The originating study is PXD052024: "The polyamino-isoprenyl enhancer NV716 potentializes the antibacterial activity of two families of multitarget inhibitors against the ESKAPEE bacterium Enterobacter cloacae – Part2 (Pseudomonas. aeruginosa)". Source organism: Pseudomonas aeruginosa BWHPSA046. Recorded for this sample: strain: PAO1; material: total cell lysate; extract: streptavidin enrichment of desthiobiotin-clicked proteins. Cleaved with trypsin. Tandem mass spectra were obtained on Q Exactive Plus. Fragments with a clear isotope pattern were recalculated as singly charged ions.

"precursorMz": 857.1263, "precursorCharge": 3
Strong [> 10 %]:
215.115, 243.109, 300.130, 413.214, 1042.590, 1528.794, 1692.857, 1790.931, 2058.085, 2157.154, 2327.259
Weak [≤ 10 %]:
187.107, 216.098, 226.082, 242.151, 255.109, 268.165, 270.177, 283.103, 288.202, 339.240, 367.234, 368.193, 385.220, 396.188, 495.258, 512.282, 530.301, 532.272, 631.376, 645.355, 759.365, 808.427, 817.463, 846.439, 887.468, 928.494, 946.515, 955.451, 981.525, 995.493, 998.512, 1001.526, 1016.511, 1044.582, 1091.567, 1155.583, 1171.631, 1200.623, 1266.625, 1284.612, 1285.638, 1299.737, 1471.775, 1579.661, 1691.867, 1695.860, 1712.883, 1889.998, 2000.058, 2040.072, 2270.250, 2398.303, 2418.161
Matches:
* (cam)-NAGLVPAVVYGGDKEPQSVTLELR (75%)
Ions assigned:
187.107 internal SV
215.115 a2
216.098 internal QS
226.082 b2-17
242.151 internal AGL
243.109 b2
268.165 internal VPA
283.103 b3-17
288.202 y2
300.130 b3
367.234 internal GLVP
385.220 a4
396.188 b4-17
413.214 b4
495.258 b5-17
512.282 b5
530.301 internal PAVVY
631.376 y5
846.439 y15^2+
1042.590 y9
1171.631 y10
1299.737 y11
1471.775 y13
1528.794 y14
1691.867 y15
1790.931 y16
1889.998 y17
2058.085 y19
2157.154 y20
2270.250 y21
2327.259 y22
2398.303 y23